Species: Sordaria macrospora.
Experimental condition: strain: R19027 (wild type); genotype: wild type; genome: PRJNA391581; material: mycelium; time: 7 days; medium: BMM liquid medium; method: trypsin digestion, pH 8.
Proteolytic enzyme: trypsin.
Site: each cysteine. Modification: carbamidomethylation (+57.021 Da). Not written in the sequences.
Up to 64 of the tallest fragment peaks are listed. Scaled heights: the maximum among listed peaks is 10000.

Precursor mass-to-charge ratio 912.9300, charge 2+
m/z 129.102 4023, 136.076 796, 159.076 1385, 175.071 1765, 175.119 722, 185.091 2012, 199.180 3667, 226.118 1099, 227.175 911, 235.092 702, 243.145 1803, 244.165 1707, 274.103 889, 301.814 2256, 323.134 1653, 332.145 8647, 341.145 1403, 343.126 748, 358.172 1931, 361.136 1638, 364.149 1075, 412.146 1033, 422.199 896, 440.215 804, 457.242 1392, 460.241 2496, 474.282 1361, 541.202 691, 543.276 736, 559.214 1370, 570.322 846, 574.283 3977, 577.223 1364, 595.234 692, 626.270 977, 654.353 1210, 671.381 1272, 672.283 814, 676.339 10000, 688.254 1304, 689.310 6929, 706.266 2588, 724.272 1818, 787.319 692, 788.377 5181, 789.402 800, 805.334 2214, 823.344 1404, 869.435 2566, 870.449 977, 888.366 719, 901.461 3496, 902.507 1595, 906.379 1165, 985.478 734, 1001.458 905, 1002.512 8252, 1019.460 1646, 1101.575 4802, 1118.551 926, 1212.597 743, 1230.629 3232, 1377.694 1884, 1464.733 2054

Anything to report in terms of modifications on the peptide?
Yes, it is modified: deamidation on N3.

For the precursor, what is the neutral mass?
In daltons, 1823.845, from (m/z − 1.00728) × 2.

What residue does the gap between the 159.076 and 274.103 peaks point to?
A residue mass of 115.027, that of asparagine (N) with deamidation, matches the observed gap of 115.027.

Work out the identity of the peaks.
159.076 -> b2 | 175.071 -> internal-SS | 185.091 -> internal-PS | 235.092 -> y2 | 243.145 -> internal-NK | 274.103 -> b3 | 332.145 -> y3 | 343.126 -> b4-H2O | 358.172 -> internal-DNK | 361.136 -> b4 | 364.149 -> internal-SFE | 457.242 -> internal-VDNK | 460.241 -> y4 | 574.283 -> y5 | 577.223 -> b6-H2O | 595.234 -> b6 | 672.283 -> y6-NH3 | 689.310 -> y6 | 706.266 -> b7-H2O | 724.272 -> b7 | 788.377 -> y7 | 805.334 -> b8-H2O | 823.344 -> b8 | 901.461 -> y8 | 906.379 -> b9-H2O | 985.478 -> y9-NH3 | 1002.512 -> y9 | 1019.460 -> b10-H2O | 1101.575 -> y10 | 1212.597 -> y11-H2O | 1230.629 -> y11 | 1377.694 -> y12 | 1464.733 -> y13

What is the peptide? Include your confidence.
TGN[+0.9840]SSFEVTLVDNKPSE (prob. 99%)

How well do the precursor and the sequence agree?
Using the theoretical m/z of 912.9285, one obtains an error of +1.6 ppm.

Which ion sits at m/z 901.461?
m/z 901.461 is y8: the last 8 residues (LVDNKPSE), charge 1+.

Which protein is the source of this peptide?
APP protein (app, Q50JB7), residues 192 to 208.

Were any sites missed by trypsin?
Missed sites: 0.